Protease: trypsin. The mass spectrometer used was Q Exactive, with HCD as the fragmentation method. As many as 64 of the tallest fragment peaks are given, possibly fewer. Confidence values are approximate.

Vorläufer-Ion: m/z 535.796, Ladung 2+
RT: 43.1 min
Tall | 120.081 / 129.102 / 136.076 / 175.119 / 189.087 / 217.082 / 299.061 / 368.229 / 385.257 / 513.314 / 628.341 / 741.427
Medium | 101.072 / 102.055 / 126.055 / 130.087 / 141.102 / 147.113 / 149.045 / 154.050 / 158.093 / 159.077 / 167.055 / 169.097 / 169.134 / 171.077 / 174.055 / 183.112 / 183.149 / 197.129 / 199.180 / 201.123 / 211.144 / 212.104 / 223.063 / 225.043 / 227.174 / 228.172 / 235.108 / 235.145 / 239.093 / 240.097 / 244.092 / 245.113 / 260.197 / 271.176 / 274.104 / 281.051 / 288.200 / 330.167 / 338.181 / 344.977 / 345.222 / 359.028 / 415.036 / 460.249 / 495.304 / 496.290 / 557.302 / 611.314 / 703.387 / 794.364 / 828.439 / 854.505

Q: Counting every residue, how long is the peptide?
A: Peptide length = 9 residues.

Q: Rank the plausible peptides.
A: {"SELLDQPLR": "almost certain, 99%"}

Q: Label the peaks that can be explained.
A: b2 (217.08), a2 (189.09), y4 (513.31), y1 (175.12), y5 (628.34), y6 (741.43), y3 (385.26), y3-17 (368.23), y7 (854.51), y4-18 (495.30), y4-17 (496.29), int LL-28 (199.18), b3 (330.17), y1-17 (158.09), immonium Q (101.07), int PL-28 (183.15), int DQ (244.09), immonium E (102.06), int PL (211.14), y2-17 (271.18), int LL (227.17), y5-17 (611.31), y2 (288.20)

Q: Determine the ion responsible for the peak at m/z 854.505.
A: mz=854.505; ion=y7; description=the last 7 residues (LLDQPLR), charge 1+

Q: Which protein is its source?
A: Phosphoribosylformylglycinamidine synthase (Pfas, P35421), residues 1020 to 1028.

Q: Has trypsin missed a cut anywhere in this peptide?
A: No site was missed.